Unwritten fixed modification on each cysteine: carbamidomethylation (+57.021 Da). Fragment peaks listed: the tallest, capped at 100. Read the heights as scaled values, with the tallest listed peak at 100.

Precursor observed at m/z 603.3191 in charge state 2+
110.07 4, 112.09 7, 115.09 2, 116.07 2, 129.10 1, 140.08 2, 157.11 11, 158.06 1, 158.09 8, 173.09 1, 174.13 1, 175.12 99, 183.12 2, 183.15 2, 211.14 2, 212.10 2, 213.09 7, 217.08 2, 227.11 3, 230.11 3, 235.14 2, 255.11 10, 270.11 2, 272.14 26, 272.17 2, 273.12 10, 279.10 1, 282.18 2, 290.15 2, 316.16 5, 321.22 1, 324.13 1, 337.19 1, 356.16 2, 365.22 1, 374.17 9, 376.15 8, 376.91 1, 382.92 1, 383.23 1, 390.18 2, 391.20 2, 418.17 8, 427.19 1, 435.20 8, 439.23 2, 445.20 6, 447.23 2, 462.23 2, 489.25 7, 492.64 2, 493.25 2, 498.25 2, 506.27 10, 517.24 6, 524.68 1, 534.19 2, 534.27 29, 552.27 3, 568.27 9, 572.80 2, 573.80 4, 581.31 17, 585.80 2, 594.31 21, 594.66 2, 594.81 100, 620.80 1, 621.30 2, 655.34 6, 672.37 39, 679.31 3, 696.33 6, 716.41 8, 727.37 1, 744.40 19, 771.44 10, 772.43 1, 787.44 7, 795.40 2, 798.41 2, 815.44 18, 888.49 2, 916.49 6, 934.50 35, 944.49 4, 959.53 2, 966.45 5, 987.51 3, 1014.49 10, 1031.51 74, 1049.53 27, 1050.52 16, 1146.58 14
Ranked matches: {"RDYVPIATDR": "99%"}
Elemental formula: C52H84N16O17
Calculated monoisotopic mass: 1204.6200 Da
Error: +3.0 ppm
Bond coverage: 9 of 9
Order taken from the database: none
Fragment matches:
112.09,R-NH3 immonium
157.11,y1-H2O
158.09,y1-NH3
173.09,internal-AT
175.12,y1
183.15,internal-PI-CO
211.14,internal-PI
217.08,internal-TD
255.11,b2-NH3
272.14,b2
273.12,y2-NH3
279.10,internal-DY
282.18,internal-PIA
290.15,y2
316.16,b5 2+
374.17,y3-NH3
383.23,internal-PIAT
391.20,y3
418.17,b3-NH3
435.20,b3
445.20,y4-NH3
462.23,y4
506.27,a4
517.24,b4-NH3
534.27,b4
594.31,prec-H2O 2+
594.81,prec-NH3 2+
655.34,y6-NH3
672.37,y6
716.41,a6
727.37,b6-NH3
744.40,b6
771.44,y7
787.44,a7
798.41,b7-NH3
815.44,b7
916.49,b8
934.50,y8
1014.49,b9-NH3
1031.51,b9
1049.53,y9

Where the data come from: Source species: Homo sapiens. Method used for fragmentation: HCD.